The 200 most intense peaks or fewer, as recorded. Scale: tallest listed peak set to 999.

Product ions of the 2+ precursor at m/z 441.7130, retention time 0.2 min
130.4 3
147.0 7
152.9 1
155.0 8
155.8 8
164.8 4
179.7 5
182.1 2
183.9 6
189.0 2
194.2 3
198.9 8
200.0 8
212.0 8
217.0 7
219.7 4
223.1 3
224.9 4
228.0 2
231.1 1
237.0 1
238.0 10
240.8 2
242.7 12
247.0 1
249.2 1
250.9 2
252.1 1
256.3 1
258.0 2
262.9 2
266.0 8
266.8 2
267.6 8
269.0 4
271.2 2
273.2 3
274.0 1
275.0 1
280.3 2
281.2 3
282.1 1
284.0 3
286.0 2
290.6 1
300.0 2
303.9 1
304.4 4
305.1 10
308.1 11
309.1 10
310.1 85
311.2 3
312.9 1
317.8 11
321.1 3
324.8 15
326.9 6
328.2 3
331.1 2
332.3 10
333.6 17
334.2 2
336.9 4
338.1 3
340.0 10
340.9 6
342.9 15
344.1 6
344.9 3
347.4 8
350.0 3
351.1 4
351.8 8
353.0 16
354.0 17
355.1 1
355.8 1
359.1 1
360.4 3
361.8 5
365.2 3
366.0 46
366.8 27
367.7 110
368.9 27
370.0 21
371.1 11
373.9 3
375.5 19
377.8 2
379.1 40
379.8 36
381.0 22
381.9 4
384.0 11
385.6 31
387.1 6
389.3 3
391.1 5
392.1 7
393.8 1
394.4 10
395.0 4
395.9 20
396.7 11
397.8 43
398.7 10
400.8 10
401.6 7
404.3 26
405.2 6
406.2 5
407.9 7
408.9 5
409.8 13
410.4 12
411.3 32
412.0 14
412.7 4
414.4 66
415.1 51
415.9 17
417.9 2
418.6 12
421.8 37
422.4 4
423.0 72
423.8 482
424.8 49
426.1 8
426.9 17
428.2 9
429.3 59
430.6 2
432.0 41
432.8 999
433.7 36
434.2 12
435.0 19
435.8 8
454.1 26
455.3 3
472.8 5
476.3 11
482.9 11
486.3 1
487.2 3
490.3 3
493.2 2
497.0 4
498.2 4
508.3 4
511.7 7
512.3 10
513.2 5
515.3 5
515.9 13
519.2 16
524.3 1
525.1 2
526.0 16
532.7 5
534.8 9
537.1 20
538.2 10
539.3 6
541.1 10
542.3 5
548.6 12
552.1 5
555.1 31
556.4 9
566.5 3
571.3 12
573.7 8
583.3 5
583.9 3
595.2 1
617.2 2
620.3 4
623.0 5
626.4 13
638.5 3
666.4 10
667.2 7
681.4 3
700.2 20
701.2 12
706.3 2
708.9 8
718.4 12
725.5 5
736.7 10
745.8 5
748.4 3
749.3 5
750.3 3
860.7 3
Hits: {"ESTPTYGK": "favoured, 80%"}
Precursor neutral mass: 881.411 Da
Annotated peaks:
  432.8 precursor-H2O++
  415.1 b4+

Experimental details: Species sampled: Homo sapiens. Enzyme: trypsin. Note that the instrument was LTQ Orbitrap Velos. Fragments were measured at unit resolution, so match them within 0.5 m/z.